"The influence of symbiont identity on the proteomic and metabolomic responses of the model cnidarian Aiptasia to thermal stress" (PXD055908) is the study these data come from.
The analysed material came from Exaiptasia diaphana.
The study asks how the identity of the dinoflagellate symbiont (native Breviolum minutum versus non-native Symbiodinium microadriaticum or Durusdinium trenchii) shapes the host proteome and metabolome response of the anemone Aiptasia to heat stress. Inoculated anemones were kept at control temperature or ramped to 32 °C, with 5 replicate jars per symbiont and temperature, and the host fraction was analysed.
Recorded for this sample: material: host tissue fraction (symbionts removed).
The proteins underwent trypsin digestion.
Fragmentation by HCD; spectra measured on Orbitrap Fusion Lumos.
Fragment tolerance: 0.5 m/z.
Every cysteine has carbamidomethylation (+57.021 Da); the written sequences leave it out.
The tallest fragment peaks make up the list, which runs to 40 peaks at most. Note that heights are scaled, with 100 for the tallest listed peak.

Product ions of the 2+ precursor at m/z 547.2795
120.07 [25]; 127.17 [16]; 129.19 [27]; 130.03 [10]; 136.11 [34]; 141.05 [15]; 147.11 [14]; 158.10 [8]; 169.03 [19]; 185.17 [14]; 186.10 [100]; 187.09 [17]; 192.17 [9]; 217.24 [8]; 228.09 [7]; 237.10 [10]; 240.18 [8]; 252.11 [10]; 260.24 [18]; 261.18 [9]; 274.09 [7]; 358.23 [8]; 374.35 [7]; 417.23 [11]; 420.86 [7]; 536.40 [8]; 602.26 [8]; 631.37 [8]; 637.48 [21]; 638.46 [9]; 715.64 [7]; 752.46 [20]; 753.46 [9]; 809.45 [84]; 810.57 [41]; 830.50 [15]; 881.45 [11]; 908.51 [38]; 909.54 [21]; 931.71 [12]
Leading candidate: ANVGDTFELK, 0.99
Modified residues: none
Formula: C48H76N12O17
Monoisotopic mass: 1092.5451 Da
Share of listed intensity explained: 63%
Source protein: Neural cell adhesion molecule 1-like (A0A913XXA0)
Protein positions: 317-326
Organism: Exaiptasia diaphana
Observed mass: 1092.544 Da
Assignments: 120.07 is immonium F, 129.19 is y1-H2O, 147.11 is y1, 158.10 is a2, 169.03 is b2-NH3, 186.10 is b2, 260.24 is y2, 536.40 is y4, 637.48 is y5, 638.46 is y5 M+1, 752.46 is y6, 753.46 is y6 M+1, 809.45 is y7, 810.57 is y7 M+1, 908.51 is y8, 909.54 is y8 M+1